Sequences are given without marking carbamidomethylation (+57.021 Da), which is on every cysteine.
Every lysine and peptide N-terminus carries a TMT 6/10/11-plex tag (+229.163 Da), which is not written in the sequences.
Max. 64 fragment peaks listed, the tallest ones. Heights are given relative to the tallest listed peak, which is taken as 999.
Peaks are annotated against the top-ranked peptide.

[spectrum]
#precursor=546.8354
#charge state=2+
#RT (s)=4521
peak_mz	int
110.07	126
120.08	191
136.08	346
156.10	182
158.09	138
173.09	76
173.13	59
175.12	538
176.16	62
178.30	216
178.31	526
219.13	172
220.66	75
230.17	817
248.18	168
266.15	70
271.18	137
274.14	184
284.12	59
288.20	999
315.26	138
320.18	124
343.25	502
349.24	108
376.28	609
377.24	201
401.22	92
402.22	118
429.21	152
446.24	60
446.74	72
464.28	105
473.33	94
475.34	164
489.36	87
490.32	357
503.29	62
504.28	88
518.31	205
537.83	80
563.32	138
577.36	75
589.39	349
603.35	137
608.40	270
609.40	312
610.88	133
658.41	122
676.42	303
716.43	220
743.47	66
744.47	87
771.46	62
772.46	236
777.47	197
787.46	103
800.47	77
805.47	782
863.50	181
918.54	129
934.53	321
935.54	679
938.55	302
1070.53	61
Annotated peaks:
  120.08 Imm-F
  158.09 y1-NH3+
  175.12 y1+
  230.17 intact tag
  271.18 y2-NH3+
  288.20 y2+
  349.24 a1+
  377.24 b1+
  490.32 b2+
  504.28 y4+
  537.83 parent-H2O++
  589.39 b3+
  603.35 y5+
  658.41 b4-H2O+
  676.42 b4+
  716.43 y6+
  777.47 a5+
  787.46 b5-H2O+
  805.47 b5+
Suggested sequence: FLVSELR (almost certain)
Chemical formula: C48[13C]4H86N11[15N]O13
Calculated mass: 1091.6542 Da
Mass error: +1.9 ppm
Intensity explained: 42%
Bond coverage: 6 of 6
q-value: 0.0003
From protein: Protein TIC 214 (TIC214, P56785)
Position in protein: 215-221
Organism: Arabidopsis thaliana
Observed mass: 1091.656 Da

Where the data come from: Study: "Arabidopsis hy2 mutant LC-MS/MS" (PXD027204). Sample source (organism): Arabidopsis thaliana. Experimental condition: strain: Col-4; material: seedlings; genotype: wild type; medium: half-strength Murashige and Skoog, 1% sucrose, agar; fraction: 5. Peptides were generated by digestion with trypsin. Spectra from Orbitrap Fusion Lumos, fragmentation method HCD.